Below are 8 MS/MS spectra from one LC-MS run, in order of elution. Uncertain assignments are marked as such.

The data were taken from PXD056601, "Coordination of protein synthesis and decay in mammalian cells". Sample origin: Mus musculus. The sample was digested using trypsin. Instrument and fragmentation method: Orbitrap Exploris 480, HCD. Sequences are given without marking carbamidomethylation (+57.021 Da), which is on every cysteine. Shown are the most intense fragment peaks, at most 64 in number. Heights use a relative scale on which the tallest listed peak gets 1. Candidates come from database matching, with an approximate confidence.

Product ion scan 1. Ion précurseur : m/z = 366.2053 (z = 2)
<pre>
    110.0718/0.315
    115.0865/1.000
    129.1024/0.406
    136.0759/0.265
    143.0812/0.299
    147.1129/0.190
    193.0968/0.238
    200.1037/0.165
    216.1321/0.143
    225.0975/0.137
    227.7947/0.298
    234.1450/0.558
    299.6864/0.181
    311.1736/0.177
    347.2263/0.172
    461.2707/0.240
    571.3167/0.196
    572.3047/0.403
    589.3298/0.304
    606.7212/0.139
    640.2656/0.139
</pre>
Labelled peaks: 115.0865 a2+ | 129.1024 y1-H2O+ | 143.0812 b2+ | 147.1129 y1+ | 200.1037 int AQ | 216.1321 y2-H2O+ | 234.1450 y2+ | 347.2263 y3+ | 461.2707 y4+ | 571.3167 y5-H2O+ | 572.3047 y5-NH3+ | 589.3298 y5+
Candidate peptides: {"AAQNISK": 0.99}
Intensity explained: 68% | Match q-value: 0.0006

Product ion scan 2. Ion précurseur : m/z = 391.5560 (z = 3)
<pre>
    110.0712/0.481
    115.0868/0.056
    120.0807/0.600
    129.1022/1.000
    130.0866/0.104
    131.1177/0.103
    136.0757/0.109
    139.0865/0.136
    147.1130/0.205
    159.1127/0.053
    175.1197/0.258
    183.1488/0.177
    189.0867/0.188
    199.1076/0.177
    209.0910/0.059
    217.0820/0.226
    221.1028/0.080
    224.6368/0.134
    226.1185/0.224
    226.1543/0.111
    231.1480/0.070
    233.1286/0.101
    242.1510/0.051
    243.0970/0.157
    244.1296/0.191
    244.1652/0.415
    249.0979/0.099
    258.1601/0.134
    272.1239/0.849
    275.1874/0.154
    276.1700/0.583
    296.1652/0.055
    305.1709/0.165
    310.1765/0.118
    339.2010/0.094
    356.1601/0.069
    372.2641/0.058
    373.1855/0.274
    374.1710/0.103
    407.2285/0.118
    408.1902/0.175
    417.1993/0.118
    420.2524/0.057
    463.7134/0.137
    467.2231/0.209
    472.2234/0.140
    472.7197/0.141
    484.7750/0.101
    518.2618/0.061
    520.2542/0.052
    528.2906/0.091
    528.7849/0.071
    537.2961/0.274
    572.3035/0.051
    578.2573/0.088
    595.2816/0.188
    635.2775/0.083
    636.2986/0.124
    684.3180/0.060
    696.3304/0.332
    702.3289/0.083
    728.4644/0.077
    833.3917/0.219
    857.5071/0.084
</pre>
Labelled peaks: 129.1022 y1-H2O+ | 130.0866 y1-NH3+ | 147.1130 y1+ | 159.1127 a2+ | 226.1543 y2-H2O+ | 244.1652 y2+ | 372.2641 y3+ | 420.2524 y7-H2O++ | 484.7750 y8-H2O++ | 528.2906 y9-H2O++ | 528.7849 y9-NH3++ | 537.2961 y9++ | 728.4644 y6+ | 857.5071 y7+
Candidate peptides: {"VSEEDKLKPK": 0.90}
Intensity explained: 24% | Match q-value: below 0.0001

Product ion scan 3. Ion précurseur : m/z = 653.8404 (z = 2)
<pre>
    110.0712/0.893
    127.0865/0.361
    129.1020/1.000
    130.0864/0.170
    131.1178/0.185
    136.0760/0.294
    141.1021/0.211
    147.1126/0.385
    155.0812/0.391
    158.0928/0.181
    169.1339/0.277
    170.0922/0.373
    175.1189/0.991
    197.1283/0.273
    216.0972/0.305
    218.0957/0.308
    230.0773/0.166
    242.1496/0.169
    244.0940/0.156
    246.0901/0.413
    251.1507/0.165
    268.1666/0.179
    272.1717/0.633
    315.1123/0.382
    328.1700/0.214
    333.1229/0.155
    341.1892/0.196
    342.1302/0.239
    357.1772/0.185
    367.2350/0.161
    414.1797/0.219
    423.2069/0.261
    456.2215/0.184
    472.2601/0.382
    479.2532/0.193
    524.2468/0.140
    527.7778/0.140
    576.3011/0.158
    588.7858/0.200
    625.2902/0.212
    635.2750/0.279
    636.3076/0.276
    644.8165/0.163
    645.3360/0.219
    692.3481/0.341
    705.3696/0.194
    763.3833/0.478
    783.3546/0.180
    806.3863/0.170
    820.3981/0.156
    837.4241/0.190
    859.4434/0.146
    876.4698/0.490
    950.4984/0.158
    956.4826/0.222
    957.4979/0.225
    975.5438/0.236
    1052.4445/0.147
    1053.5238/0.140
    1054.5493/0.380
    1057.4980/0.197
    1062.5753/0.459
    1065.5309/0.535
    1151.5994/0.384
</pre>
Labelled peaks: 129.1020 y1-H2O+ | 130.0864 y1-NH3+ | 136.0760 immonium Y | 147.1126 y1+ | 242.1496 b2+ | 357.1772 b3+ | 588.7858 y9-NH3++ | 820.3981 y6-NH3+ | 837.4241 y6+ | 950.4984 y7+ | 1065.5309 y8+
Candidate peptides: {"LQDLENQYRK": 0.90}
Intensity explained: 19% | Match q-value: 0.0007

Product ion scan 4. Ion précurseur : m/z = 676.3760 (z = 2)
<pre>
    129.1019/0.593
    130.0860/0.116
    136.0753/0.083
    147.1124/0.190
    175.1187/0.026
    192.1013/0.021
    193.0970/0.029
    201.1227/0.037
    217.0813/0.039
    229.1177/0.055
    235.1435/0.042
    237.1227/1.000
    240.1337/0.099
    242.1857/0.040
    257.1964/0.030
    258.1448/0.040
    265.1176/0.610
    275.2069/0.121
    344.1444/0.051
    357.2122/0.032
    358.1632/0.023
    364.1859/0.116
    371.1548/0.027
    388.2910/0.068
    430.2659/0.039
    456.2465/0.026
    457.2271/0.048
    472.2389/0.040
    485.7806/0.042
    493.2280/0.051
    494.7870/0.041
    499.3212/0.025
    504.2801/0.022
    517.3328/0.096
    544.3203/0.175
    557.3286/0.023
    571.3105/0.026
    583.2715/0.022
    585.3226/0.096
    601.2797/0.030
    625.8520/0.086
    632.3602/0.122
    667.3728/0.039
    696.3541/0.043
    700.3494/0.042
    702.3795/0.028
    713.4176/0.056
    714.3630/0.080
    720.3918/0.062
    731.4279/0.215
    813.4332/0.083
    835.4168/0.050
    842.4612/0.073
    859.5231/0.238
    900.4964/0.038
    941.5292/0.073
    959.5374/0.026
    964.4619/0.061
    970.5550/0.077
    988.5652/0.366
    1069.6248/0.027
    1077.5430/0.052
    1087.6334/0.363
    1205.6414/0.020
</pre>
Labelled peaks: 129.1019 y1-H2O+ | 130.0860 y1-NH3+ | 136.0753 immonium Y | 147.1124 y1+ | 201.1227 int VE-CO | 229.1177 int VE | 237.1227 a2+ | 240.1337 int EK-H2O | 242.1857 int LK | 257.1964 y2-H2O+ | 258.1448 int EK | 265.1176 b2+ | 275.2069 y2+ | 344.1444 int VDE | 357.2122 y6-H2O++ | 358.1632 int DEL | 364.1859 b3+ | 388.2910 y3+ | 430.2659 y7++ | 457.2271 int VDEL | 472.2389 int EKVD | 485.7806 y8-H2O++ | 493.2280 b4+ | 494.7870 y8++ | 499.3212 y4-H2O+ | 517.3328 y4+ | 544.3203 y9++ | 625.8520 y10++ | 632.3602 y5+ | 667.3728 prec-H2O++ | 702.3795 b6-H2O+ | 713.4176 y6-H2O+ | 720.3918 b6+ | 731.4279 y6+ | 835.4168 b7+ | 859.5231 y7+ | 964.4619 b8+ | 970.5550 y8-H2O+ | 988.5652 y8+ | 1069.6248 y9-H2O+ | 1077.5430 b9+ | 1087.6334 y9+ | 1205.6414 b10+
Candidate peptides: {"TYVEKVDELKK": 0.99}
Intensity explained: 87% | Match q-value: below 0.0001

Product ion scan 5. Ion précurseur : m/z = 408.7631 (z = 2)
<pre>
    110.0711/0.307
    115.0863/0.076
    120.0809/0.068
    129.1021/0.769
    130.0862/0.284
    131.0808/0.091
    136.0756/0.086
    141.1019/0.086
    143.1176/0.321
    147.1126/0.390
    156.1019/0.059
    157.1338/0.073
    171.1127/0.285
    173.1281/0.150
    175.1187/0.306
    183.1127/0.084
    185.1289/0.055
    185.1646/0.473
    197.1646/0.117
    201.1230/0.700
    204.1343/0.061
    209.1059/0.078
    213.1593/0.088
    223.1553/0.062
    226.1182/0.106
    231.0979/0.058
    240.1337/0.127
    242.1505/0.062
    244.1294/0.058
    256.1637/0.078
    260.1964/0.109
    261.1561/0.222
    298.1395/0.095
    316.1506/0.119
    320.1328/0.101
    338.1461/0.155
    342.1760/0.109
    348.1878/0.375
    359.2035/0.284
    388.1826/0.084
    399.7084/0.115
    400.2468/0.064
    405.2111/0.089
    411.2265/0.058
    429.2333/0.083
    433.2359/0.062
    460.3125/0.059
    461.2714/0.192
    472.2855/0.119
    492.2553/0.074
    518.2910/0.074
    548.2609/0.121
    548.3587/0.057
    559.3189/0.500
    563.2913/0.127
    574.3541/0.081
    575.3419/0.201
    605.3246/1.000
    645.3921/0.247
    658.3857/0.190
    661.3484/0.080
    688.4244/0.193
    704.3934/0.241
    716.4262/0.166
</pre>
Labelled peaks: 129.1021 y1-H2O+ | 130.0862 y1-NH3+ | 147.1126 y1+ | 260.1964 y2+ | 400.2468 prec-NH3++ | 460.3125 y4+ | 575.3419 y5+ | 688.4244 y6+
Candidate peptides: {"KIDSLLK": 0.75, "KLDSLLK": 0.10}
Mass alone cannot separate the I and L versions.

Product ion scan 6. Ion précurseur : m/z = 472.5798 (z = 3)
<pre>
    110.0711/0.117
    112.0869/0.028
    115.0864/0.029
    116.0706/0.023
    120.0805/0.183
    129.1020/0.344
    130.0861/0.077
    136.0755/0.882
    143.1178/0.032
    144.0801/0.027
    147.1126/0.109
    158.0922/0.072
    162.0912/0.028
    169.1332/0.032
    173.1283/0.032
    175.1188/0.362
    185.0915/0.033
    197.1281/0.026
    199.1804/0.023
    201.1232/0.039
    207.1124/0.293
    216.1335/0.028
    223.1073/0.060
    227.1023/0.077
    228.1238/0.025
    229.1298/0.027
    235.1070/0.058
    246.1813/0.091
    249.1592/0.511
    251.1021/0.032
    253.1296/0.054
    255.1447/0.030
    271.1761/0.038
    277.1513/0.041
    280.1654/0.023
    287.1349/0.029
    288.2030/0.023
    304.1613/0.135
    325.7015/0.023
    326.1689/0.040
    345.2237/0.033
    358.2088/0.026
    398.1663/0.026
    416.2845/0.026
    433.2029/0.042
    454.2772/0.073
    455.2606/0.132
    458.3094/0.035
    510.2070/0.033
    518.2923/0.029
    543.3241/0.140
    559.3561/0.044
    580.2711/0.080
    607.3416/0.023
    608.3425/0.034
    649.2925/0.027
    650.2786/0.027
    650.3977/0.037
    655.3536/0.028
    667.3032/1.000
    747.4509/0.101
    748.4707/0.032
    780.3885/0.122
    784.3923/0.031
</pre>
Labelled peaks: 110.0711 immonium H | 120.0805 immonium F | 129.1020 y1-H2O+ | 130.0861 y1-NH3+ | 147.1126 y1+ | 207.1124 a2+ | 235.1070 b2+ | 518.2923 y5+ | 655.3536 y6+ | 784.3923 y7+
Candidate peptides: {"SFQGLVEHTAAQK": 0.90}
Intensity explained: 20% | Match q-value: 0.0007
Another precursor seems to contribute: YISFEER (2+, m/z 472.23): 175.1188 y1+ | 304.1613 y2+ | 433.2029 y3+ | 580.2711 y4+ | 667.3032 y5+ | 780.3885 y6+

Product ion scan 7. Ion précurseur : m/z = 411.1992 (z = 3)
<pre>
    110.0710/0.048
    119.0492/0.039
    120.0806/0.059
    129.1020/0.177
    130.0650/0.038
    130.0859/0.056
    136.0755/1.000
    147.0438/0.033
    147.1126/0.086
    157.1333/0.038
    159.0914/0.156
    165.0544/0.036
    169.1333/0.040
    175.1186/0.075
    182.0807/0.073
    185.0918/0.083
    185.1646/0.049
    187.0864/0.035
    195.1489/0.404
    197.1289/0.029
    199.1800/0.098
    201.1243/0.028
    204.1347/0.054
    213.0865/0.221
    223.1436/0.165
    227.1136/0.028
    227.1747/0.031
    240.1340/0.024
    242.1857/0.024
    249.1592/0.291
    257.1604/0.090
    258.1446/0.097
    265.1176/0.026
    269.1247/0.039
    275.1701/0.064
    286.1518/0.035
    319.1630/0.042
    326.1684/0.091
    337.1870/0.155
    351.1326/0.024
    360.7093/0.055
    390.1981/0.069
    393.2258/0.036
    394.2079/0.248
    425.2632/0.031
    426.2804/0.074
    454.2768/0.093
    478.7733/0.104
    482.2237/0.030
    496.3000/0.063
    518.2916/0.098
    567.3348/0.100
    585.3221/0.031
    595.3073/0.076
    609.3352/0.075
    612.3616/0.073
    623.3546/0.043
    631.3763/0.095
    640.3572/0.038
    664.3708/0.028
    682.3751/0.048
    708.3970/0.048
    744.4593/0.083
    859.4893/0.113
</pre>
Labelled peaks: 110.0710 immonium H | 136.0755 immonium Y | 159.0914 immonium W | 175.1186 y1+ | 265.1176 a2+ | 393.2258 int AALH | 425.2632 y3+ | 496.3000 y4+ | 567.3348 y5+
Candidate peptides: {"YEDAWAALHR": 0.90}
Intensity explained: 26% | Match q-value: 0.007

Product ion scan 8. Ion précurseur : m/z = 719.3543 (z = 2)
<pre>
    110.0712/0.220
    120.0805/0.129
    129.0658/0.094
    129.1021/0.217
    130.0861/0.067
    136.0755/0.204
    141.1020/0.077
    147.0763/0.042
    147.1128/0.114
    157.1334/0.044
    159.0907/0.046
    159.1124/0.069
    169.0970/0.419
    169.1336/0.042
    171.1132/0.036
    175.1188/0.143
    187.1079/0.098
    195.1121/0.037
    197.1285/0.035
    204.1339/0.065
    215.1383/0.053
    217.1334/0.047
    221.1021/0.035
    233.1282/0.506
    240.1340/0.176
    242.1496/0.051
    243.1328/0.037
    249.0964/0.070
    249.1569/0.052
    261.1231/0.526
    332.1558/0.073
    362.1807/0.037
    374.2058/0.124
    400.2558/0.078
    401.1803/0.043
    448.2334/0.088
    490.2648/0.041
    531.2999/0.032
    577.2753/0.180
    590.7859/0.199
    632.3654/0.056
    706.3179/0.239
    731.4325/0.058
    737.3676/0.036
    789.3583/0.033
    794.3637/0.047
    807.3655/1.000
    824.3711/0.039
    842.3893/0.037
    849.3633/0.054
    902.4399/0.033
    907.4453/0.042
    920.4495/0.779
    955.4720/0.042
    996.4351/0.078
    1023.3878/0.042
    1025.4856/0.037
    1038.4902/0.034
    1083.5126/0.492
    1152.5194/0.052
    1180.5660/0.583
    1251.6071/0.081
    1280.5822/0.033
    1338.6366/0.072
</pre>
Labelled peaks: 136.0755 immonium Y | 159.1124 a2+ | 169.0970 b2-H2O+ | 175.1188 y1+ | 187.1079 b2+ | 197.1285 int IT-H2O | 215.1383 int IT | 233.1282 int PY-CO | 240.1340 b3-H2O+ | 261.1231 int PY | 374.2058 int PYI | 448.2334 y3+ | 577.2753 y4+ | 590.7859 y9++ | 706.3179 y5+ | 789.3583 y6-H2O+ | 807.3655 y6+ | 902.4399 y7-H2O+ | 920.4495 y7+ | 1083.5126 y8+ | 1180.5660 y9+ | 1251.6071 y10+ | 1338.6366 y11+
Candidate peptides: {"VSAPYITEECLR": 0.99}
Intensity explained: 71% | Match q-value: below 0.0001
Another precursor seems to contribute: ECPSDECGAGVFMGSHFDR (3+, m/z 719.95): 849.3633 y7+ | 996.4351 y8+ | 1152.5194 y10+ | 1280.5822 y12+